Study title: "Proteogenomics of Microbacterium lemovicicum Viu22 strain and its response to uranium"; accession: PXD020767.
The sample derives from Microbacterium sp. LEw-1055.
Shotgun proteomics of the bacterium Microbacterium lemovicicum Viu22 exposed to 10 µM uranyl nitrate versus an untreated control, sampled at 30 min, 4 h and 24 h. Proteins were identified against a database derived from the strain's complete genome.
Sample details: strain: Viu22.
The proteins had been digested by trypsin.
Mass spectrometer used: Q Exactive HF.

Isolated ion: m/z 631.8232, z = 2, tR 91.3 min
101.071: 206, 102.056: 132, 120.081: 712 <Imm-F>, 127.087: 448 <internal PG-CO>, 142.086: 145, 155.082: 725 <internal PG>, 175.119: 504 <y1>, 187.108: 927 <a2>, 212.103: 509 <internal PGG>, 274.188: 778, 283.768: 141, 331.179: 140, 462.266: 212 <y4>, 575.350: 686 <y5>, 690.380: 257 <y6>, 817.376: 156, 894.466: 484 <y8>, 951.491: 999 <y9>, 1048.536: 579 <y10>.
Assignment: DVPGGFDLSSLR
Confidence: near certain
Alternatives: none in contention
Modifications: none
Molecular formula: C55H87N15O19
Matched intensity: 81%
Cleavages seen: 7 of 11
Neutral mass: 1261.632 Da
Order not fixed by the main ion series: D1-V2, G5-F6, S9-L11